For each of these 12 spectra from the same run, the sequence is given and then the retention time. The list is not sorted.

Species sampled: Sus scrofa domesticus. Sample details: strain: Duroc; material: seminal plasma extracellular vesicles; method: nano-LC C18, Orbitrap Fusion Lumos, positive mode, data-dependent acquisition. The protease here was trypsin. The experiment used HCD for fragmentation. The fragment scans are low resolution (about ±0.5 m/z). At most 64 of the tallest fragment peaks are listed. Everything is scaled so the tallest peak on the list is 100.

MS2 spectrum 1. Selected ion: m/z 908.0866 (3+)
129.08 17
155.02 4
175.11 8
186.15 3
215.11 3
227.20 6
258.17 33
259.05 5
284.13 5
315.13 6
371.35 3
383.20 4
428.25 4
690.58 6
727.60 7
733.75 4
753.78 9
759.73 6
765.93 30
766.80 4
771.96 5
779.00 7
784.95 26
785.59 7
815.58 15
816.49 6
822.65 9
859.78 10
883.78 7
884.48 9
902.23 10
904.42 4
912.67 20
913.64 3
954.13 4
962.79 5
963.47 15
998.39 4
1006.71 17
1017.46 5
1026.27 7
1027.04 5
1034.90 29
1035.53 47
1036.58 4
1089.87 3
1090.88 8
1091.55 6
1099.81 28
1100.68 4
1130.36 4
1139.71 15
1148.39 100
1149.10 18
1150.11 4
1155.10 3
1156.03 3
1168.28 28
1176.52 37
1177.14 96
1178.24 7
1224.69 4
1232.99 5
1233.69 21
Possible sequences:
- GAELGPEGSTGHSYNQYSQRYHQR, 0.99
Labelled peaks:
mz,ion
175.11,y1
771.96,y11(2+)
815.58,y12(2+)
912.67,y14(2+)
1006.71,y16(2+)
1034.90,y17(2+)
1099.81,y18(2+)
1148.39,y19(2+)
765.93,y19(3+)
1176.52,y20(2+)
1232.99,y21(2+)
822.65,y21(3+)
129.08,b2
258.17,b3
371.35,b4
428.25,b5
1090.88,y18-H2O(2+) or y18-NH3(2+)
902.23,prec-H2O(3+)
tR = 18.1 min

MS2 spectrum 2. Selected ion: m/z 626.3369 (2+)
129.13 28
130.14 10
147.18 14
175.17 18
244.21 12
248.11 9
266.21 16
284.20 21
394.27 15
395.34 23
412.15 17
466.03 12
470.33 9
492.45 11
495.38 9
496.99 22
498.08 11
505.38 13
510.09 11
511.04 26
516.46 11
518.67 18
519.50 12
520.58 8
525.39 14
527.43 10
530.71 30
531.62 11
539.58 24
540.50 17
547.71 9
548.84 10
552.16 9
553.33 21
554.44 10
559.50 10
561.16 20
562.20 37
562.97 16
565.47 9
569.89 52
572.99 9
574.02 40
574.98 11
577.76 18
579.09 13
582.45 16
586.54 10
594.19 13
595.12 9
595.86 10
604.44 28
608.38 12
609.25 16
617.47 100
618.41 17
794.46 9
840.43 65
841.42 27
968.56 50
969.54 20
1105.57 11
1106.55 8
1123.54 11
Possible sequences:
- IPQRVMDQHK, 0.99
Labelled peaks:
mz,ion
147.18,y1
284.20,y2
412.15,y3
527.43,y4
569.89,y9(2+)
495.38,b4
594.19,b5
840.43,b7
968.56,b8
1105.57,b9
129.13,y1-H2O
266.21,y2-H2O
394.27,y3-H2O
617.47,prec-H2O(2+)
841.42,b7 isotope
969.54,b8 isotope
1106.55,b9 isotope
tR = 10.5 min

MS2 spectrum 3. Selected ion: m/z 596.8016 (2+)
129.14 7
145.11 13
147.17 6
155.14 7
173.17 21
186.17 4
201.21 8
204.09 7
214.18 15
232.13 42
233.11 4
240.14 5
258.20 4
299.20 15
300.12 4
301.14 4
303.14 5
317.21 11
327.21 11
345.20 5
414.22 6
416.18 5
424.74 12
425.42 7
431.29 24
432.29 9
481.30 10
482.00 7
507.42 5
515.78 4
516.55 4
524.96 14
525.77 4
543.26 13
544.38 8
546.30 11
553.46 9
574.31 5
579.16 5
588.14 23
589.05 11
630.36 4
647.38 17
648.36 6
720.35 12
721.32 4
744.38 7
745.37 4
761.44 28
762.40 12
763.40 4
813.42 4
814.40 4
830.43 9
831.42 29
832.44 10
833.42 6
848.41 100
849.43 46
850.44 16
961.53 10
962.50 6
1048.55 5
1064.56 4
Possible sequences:
- SGSISNTDRQK, 0.99
Labelled peaks:
mz,ion
147.17,y1
431.29,y3
761.44,y6
848.41,y7
424.74,y7(2+)
961.53,y8
481.30,y8(2+)
1048.55,y9
524.96,y9(2+)
553.46,y10(2+)
145.11,b2
232.13,b3
345.20,b4
762.40,b8
129.14,y1-H2O
258.20,y2-NH3
830.43,y7-H2O
831.42,y7-NH3
214.18,b3-H2O
327.21,b4-H2O
204.09,a3
317.21,a4
546.30,y4 or b6
647.38,y5 or b7
588.14,prec-H2O(2+)
763.40,b8 isotope
832.44,y7-NH3 isotope
849.43,y7 isotope
962.50,y8 isotope
tR = 9.0 min

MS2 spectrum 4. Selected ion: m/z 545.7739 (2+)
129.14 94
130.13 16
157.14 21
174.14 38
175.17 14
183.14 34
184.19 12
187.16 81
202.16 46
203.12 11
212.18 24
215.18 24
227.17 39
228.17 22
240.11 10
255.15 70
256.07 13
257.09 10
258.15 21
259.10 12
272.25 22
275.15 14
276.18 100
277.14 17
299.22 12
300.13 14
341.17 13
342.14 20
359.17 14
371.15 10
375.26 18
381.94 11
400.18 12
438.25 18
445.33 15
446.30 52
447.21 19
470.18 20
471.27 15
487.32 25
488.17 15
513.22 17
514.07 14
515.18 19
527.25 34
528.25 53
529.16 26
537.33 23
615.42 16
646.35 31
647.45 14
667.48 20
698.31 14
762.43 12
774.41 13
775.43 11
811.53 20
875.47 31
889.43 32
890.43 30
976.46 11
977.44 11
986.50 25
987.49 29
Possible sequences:
- NSDQTVAVKE, 0.99
Labelled peaks:
mz,ion
276.18,y2
375.26,y3
446.30,y4
646.35,y6
774.41,y7
889.43,y8
976.46,y9
202.16,b2
258.15,y2-H2O
299.22,b3-H2O
300.13,b3-NH3
528.25,b5-H2O
698.31,b7-H2O
174.14,a2
445.33,b4 or y8(2+)
447.21,y4 isotope
647.45,y6 isotope
tR = 13.0 min

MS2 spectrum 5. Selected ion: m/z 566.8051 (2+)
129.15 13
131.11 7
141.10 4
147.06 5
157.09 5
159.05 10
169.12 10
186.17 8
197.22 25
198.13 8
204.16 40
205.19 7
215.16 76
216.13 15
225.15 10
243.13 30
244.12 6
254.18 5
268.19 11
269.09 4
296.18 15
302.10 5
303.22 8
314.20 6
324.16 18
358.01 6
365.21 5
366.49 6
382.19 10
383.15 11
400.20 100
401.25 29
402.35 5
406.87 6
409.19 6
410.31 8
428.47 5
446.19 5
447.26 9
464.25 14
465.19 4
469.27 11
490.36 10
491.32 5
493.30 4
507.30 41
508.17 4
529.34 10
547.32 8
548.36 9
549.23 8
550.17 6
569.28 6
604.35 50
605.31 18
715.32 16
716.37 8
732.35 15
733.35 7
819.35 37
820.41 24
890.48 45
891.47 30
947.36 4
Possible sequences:
- ELASQGFPVGK, 0.99
Labelled peaks:
mz,ion
147.06,y1
204.16,y2
303.22,y3
400.20,y4
547.32,y5
604.35,y6
732.35,y7
819.35,y8
410.31,y8(2+)
890.48,y9
243.13,b2
314.20,b3
401.25,b4
529.34,b5
733.35,b7
129.15,y1-H2O
186.17,y2-H2O
382.19,y4-H2O
225.15,b2-H2O
296.18,b3-H2O
383.15,b4-H2O
569.28,b6-NH3
715.32,b7-H2O
215.16,a2
402.35,b4 isotope
605.31,y6 isotope
820.41,y8 isotope
891.47,y9 isotope
tR = 29.9 min

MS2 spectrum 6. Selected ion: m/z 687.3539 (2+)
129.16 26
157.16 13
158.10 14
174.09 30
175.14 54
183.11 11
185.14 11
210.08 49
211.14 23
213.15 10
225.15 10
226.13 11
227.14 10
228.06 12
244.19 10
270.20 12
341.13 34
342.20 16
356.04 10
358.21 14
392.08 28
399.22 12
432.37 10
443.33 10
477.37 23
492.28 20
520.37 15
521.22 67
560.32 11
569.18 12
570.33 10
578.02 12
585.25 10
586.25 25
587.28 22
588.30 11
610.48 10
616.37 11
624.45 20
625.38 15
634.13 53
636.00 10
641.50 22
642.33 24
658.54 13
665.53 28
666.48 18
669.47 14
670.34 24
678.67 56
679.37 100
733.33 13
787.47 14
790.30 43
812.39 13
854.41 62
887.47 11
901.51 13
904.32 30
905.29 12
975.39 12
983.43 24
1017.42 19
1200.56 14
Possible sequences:
- RLESTPQC[Carbamidomethyl]NLR, 0.99
Labelled peaks:
mz,ion
175.14,y1
787.47,y6
975.39,y8
270.20,b2
399.22,b3
812.39,b7
157.16,y1-H2O
158.10,y1-NH3
1200.56,y10-NH3
569.18,b5-H2O
129.16,a1
678.67,prec-H2O(2+)
tR = 15.1 min

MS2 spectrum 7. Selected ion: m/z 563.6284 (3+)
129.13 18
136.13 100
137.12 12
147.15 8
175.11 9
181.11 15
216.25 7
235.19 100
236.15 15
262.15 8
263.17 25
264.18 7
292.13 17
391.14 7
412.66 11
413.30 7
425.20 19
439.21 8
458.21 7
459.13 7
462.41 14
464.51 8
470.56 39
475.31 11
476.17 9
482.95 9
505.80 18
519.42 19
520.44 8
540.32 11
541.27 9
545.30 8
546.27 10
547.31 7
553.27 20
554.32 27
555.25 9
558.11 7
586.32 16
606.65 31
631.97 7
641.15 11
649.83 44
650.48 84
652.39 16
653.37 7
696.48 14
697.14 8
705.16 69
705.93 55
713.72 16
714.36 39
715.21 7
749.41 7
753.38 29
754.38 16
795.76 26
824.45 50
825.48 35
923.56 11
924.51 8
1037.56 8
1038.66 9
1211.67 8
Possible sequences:
- VYQSSSNVATVKYSR, 0.99
Labelled peaks:
mz,ion
175.11,y1
262.15,y2
425.20,y3
553.27,y4
652.39,y5
753.38,y6
824.45,y7
412.66,y7(2+)
923.56,y8
462.41,y8(2+)
1211.67,y11
606.65,y11(2+)
649.83,y12(2+)
713.72,y13(2+)
795.76,y14(2+)
263.17,b2
391.14,b3
235.19,a2
519.42,y9(2+) or b10(2+)
136.13,Y immonium
653.37,y5 isotope
754.38,y6 isotope
tR = 17.3 min

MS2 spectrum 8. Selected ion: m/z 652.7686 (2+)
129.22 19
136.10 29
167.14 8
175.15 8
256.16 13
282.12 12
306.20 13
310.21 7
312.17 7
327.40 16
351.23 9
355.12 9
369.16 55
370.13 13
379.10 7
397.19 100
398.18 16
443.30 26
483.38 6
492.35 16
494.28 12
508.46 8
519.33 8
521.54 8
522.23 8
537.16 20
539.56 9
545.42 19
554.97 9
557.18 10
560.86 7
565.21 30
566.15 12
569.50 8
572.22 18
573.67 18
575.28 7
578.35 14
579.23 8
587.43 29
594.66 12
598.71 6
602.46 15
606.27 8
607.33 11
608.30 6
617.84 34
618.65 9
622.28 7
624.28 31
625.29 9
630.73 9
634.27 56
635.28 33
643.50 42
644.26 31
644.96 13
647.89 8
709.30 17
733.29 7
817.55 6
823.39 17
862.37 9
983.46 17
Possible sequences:
- TGYC[Carbamidomethyl]NHEHRM, 0.99
Labelled peaks:
mz,ion
306.20,y2
443.30,y3
572.22,y4
709.30,y5
355.12,y5(2+)
823.39,y6
983.46,y7
492.35,y7(2+)
573.67,y8(2+)
602.46,y9(2+)
733.29,b6
862.37,b7
483.38,y7-H2O(2+)
578.35,b9(2+) or b5-H2O
643.50,prec-H2O(2+)
136.10,Y immonium
tR = 8.7 min

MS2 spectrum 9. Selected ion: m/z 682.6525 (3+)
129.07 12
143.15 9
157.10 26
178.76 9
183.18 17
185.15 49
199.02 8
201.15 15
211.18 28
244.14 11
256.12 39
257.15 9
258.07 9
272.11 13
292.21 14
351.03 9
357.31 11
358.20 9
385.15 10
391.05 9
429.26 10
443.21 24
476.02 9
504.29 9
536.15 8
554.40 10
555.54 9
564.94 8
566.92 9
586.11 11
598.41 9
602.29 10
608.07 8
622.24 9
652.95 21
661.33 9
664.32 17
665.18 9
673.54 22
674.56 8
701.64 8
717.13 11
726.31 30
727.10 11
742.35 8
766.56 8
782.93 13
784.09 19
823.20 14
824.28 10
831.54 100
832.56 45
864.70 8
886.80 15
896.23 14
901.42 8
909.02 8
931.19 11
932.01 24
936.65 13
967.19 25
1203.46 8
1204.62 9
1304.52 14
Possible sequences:
- IAAEPLFTGYC[Carbamidomethyl]NHEHRM, 0.99
Labelled peaks:
mz,ion
443.21,y3
1203.46,y9
602.29,y9(2+)
1304.52,y10
652.95,y10(2+)
726.31,y11(2+)
782.93,y12(2+)
831.54,y13(2+)
896.23,y14(2+)
967.19,y16(2+)
185.15,b2
256.12,b3
385.15,b4
742.35,b7
157.10,a2
tR = 39.3 min

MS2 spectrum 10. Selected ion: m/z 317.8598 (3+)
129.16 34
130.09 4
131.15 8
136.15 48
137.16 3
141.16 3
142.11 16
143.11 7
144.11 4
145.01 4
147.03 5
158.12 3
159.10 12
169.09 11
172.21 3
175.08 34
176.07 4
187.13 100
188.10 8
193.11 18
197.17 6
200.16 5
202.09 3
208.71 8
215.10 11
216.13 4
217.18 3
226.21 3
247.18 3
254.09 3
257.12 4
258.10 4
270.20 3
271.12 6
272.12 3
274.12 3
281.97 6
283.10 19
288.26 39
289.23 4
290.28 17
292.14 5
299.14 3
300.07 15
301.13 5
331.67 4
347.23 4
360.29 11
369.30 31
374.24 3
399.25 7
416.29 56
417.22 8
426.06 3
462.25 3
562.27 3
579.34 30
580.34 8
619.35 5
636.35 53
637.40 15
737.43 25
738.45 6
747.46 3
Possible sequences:
- TITGYKIR, 0.99
Labelled peaks:
mz,ion
175.08,y1
288.26,y2
416.29,y3
579.34,y4
290.28,y4(2+)
636.35,y5
737.43,y6
369.30,y6(2+)
215.10,b2
158.12,y1-NH3
270.20,y2-H2O
271.12,y2-NH3
399.25,y3-NH3
360.29,y6-H2O(2+)
187.13,a2 or b4(2+)
136.15,Y immonium
417.22,y3 isotope
580.34,y4 isotope
637.40,y5 isotope
738.45,y6 isotope
tR = 17.7 min

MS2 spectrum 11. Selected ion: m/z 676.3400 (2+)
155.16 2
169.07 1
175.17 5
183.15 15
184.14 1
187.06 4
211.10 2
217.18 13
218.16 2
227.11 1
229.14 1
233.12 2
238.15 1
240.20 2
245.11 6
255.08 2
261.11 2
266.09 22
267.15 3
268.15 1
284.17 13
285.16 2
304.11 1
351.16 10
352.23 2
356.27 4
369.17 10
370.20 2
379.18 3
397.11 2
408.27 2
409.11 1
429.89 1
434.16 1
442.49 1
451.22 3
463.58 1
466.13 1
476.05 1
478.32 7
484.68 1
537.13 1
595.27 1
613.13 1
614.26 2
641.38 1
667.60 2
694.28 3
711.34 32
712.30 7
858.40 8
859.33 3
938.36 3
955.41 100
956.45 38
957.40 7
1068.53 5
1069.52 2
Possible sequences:
- EGPLPFPYFER, 0.99
Labelled peaks:
mz,ion
175.17,y1
451.22,y3
614.26,y4
711.34,y5
356.27,y5(2+)
858.40,y6
955.41,y7
478.32,y7(2+)
1068.53,y8
187.06,b2
284.17,b3
694.28,y5-NH3
938.36,y7-NH3
266.09,b3-H2O
379.18,b4-H2O
369.17,a4
712.30,y5 isotope
859.33,y6 isotope
956.45,y7 isotope
1069.52,y8 isotope
tR = 64.7 min

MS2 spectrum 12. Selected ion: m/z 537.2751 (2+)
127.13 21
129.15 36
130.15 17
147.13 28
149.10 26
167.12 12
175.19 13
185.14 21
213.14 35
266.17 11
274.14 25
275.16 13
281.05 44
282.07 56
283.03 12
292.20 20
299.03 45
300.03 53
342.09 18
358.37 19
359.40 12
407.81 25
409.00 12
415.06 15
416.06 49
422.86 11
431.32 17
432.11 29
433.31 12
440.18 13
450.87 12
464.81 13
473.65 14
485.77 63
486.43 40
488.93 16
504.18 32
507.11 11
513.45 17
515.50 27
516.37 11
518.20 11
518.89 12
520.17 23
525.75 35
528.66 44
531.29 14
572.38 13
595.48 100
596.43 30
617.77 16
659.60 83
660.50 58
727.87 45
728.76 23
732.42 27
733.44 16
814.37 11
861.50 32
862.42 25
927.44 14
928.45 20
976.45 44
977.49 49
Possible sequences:
- PDEC[Carbamidomethyl]GRVIK, 0.99
Labelled peaks:
mz,ion
147.13,y1
515.50,y4
572.38,y5
732.42,y6
861.50,y7
431.32,y7(2+)
976.45,y8
488.93,y8(2+)
213.14,b2
342.09,b3
814.37,b7
927.44,b8
129.15,y1-H2O
185.14,a2
528.66,prec-H2O(2+)
516.37,y4 isotope
733.44,y6 isotope
tR = 14.4 min